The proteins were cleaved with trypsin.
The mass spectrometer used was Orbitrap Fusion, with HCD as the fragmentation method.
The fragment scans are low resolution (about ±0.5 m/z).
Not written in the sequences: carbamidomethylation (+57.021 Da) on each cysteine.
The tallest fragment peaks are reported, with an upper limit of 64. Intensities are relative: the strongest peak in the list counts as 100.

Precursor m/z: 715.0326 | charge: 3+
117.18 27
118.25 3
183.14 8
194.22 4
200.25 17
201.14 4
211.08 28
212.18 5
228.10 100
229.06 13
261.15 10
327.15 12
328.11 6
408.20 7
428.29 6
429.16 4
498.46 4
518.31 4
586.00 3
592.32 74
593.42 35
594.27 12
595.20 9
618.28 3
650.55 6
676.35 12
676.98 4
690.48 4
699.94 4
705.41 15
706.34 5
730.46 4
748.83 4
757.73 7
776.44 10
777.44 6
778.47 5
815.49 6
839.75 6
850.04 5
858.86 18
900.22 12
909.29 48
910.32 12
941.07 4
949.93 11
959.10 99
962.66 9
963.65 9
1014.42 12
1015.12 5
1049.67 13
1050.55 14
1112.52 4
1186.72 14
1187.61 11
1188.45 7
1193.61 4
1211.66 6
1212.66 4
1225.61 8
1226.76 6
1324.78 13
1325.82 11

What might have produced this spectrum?
VQVTSDDVIHSWAIPSFGGK [confident, 99%]

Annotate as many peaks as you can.
200.25 [a2], 211.08 [b2-NH3], 228.10 [b2], 261.15 [y3], 327.15 [b3], 408.20 [y4], 428.29 [b4], 592.32 [y6], 593.42 [y6 iso1], 650.55 [y12^2], 699.94 [y13^2], 705.41 [y7], 706.34 [y7 iso1], 776.44 [y8], 777.44 [y8 iso1], 858.86 [y16^2], 909.29 [y17^2], 962.66 [y9], 1049.67 [y10], 1186.72 [y11], 1187.61 [y11 iso1]

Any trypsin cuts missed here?
No missed cleavages.

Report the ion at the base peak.
Peak at m/z 228.10, assigned b2: the first 2 residues (VQ), charge 1+.